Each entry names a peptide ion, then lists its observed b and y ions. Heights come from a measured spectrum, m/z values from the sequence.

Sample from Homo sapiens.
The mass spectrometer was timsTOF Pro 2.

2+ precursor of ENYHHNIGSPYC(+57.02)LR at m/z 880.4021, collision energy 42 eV
288.203 = 673 y2, 544.215 = 999 b4, 681.274 = 198 b5, 795.317 = 455 b6, 852.403 = 287 y7, 1216.589 = 485 y10

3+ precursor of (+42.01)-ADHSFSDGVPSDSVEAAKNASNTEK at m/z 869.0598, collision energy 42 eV
366.141 = 524 b3, 446.230 = 407 y8 2+, 453.173 = 561 b4, 578.278 = 247 y5, 600.241 = 450 b5, 649.315 = 579 y6
687.273 = 345 b6, 732.352 = 506 y14 2+, 763.358 = 518 y7, 802.300 = 537 b7, 824.395 = 999 y16 2+, 891.453 = 351 y8
958.390 = 567 b9, 962.490 = 475 y9, 1003.469 = 598 y20 2+, 1033.527 = 173 y10, 1077.003 = 574 y21 2+, 1120.519 = 382 y22 2+
1162.570 = 234 y11, 1344.534 = 216 b13, 1348.670 = 123 y13

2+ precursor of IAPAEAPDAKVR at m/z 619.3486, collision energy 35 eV
274.187 = 309 y2, 473.319 = 854 y4, 482.261 = 82 b5, 553.298 = 463 b6, 588.346 = 690 y5, 685.399 = 954 y6
756.436 = 917 y7, 885.479 = 490 y8, 956.516 = 999 y9, 1053.569 = 91 y10, 1124.606 = 363 y11

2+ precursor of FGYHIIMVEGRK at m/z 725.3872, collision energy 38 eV
360.235 = 364 y3, 489.278 = 681 y4, 505.219 = 380 b4, 588.346 = 238 y5, 618.303 = 410 b5, 719.387 = 999 y6
731.388 = 184 b6, 832.471 = 673 y7, 862.428 = 92 b7, 945.555 = 360 y8, 961.496 = 171 b8, 1082.614 = 117 y9
1090.539 = 222 b9, 1302.699 = 242 y11

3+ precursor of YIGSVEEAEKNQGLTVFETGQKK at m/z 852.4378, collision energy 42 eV
334.176 = 419 b3, 403.266 = 236 y3, 421.208 = 274 b4, 460.288 = 462 y4, 520.277 = 210 b5, 561.336 = 457 y5
604.338 = 365 y11 2+, 610.793 = 392 b11 2+, 690.378 = 376 y6, 725.388 = 516 y13 2+, 759.875 = 457 b14 2+, 778.362 = 478 b7
789.436 = 752 y14 2+, 810.399 = 408 b15 2+, 837.446 = 698 y7, 849.399 = 317 b8, 853.957 = 381 y15 2+, 889.476 = 999 y16 2+
936.515 = 295 y8, 953.997 = 252 y17 2+, 1018.518 = 467 y18 2+, 1037.563 = 768 y9, 1068.053 = 311 y19 2+, 1106.536 = 156 b10
1111.569 = 575 y20 2+, 1140.079 = 639 y21 2+, 1141.053 = 398 b21 2+, 1150.647 = 376 y10, 1196.621 = 719 y22 2+, 1207.668 = 440 y11
1220.579 = 274 b11, 1405.659 = 48 b13, 1449.770 = 381 y13

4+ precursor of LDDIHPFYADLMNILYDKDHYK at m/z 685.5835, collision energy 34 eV
310.176 = 365 y2, 344.145 = 299 b3, 447.235 = 281 y3, 457.229 = 401 b4, 541.269 = 634 y8 2+, 562.262 = 455 y4
594.288 = 401 b5, 650.814 = 508 b11 2+, 654.833 = 999 y10 2+, 690.357 = 730 y5, 716.334 = 520 b12 2+, 720.353 = 562 y11 2+
773.356 = 455 b13 2+, 776.895 = 562 y12 2+, 805.384 = 335 y6, 834.409 = 838 y13 2+, 838.409 = 365 b7, 869.927 = 473 y14 2+
951.459 = 377 y15 2+, 968.447 = 180 y7, 1001.473 = 281 b8, 1025.485 = 449 b17 2+, 1072.510 = 341 b9, 1073.519 = 293 y17 2+
1081.531 = 353 y8, 1142.049 = 263 y18 2+, 1187.537 = 227 b10, 1300.621 = 239 b11, 1308.658 = 275 y10

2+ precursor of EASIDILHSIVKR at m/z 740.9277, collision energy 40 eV
303.214 = 999 y2, 402.282 = 640 y3, 515.366 = 470 y4, 516.230 = 649 b5, 602.398 = 367 y5, 739.457 = 615 y6
742.398 = 495 b7, 852.541 = 939 y7, 879.457 = 77 b8, 965.625 = 350 y8, 1080.652 = 435 y9, 1280.769 = 256 y11

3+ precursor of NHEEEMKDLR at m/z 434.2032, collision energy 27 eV
252.109 = 489 b2, 288.203 = 893 y2, 331.686 = 313 y5 2+, 381.152 = 516 b3, 403.230 = 478 y3, 449.690 = 500 b7 2+
460.729 = 569 y7 2+, 510.194 = 600 b4, 525.250 = 999 y8 2+, 531.325 = 510 y4, 593.780 = 627 y9 2+, 639.237 = 271 b5
662.365 = 335 y5, 791.408 = 298 y6, 920.451 = 298 y7, 1049.493 = 340 y8

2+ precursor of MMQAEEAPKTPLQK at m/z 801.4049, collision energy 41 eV
391.147 = 684 b3, 462.184 = 550 b4, 485.308 = 409 y4, 586.356 = 677 y5, 591.227 = 543 b5, 714.451 = 288 y6
720.269 = 369 b6, 791.306 = 329 b7, 811.504 = 999 y7, 882.541 = 362 y8, 1011.583 = 67 y9, 1016.454 = 396 b9
1117.502 = 389 b10, 1140.626 = 429 y10, 1211.663 = 436 y11, 1327.638 = 121 b12

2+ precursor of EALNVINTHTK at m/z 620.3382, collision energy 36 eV
314.171 = 460 b3, 385.219 = 696 y3, 428.214 = 534 b4, 486.267 = 361 y4, 527.282 = 350 b5, 600.310 = 580 y5
713.394 = 999 y6, 754.409 = 267 b7, 812.462 = 173 y7, 926.505 = 591 y8, 1039.589 = 214 y9

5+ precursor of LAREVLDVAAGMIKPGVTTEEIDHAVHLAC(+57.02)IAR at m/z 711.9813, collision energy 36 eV
399.229 = 804 b7 2+, 484.282 = 772 b9 2+, 519.801 = 959 b10 2+, 548.311 = 487 b11 2+, 569.341 = 601 b5, 574.311 = 585 y10 2+
590.308 = 179 y5, 682.425 = 634 b6, 688.367 = 999 y12 2+, 797.452 = 81 b7, 840.451 = 406 y7, 860.993 = 674 b17 2+
896.520 = 382 b8, 1010.556 = 154 y9, 1045.028 = 349 y19 2+, 1091.083 = 463 b21 2+, 1109.076 = 788 y20 2+, 1295.167 = 788 y24 2+

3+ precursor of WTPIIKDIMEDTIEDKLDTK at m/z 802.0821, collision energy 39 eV
248.160 = 512 y2, 288.134 = 812 b2, 476.271 = 828 y4, 531.787 = 601 y9 2+, 589.301 = 999 y10 2+, 604.366 = 528 y5
653.822 = 414 y11 2+, 719.393 = 601 y6, 775.885 = 536 y13 2+, 848.436 = 455 y7, 897.445 = 723 y15 2+, 953.988 = 560 y16 2+
961.520 = 552 y8, 967.561 = 366 b8, 1010.530 = 479 y17 2+, 1059.056 = 609 y18 2+, 1079.043 = 569 b18 2+, 1109.580 = 617 y19 2+
1129.567 = 300 b19 2+, 1177.595 = 674 y10, 1306.637 = 349 y11, 1342.671 = 479 b11, 1437.678 = 325 y12, 1443.719 = 585 b12

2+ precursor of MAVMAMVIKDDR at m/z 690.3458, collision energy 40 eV
203.085 = 999 b2, 302.153 = 447 b3, 405.173 = 723 y3, 504.231 = 302 b5, 533.268 = 480 y4, 635.271 = 427 b6
646.352 = 486 y5, 745.420 = 900 y6, 876.461 = 743 y7, 947.498 = 453 y8, 1078.538 = 526 y9, 1177.607 = 598 y10
1248.644 = 388 y11